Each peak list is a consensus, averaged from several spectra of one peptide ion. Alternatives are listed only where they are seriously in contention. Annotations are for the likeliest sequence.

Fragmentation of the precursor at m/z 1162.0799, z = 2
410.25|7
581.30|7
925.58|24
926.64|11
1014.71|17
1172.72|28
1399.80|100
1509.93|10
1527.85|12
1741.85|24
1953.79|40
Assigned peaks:
| m/z | ion |
|---|---|
| 925.58 | b9 |
| 926.64 | b9 isotope |
| 1014.71 | y9 |
| 1172.72 | y11 |
| 1509.93 | y14-NH3 |
| 1741.85 | y16 |
| 1953.79 | y18 |
Suggested sequence: GIAKPDNTQPEGTQAETIPEAR (high)
Theoretical neutral mass: 2322.1452 Da
Intensity explained: 55%
Backbone bonds with an ion: 5 of 21

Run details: Biological source: Zea mays. Fragmentation by HCD. Low-resolution MS/MS; allow 0.5 m/z on fragment masses.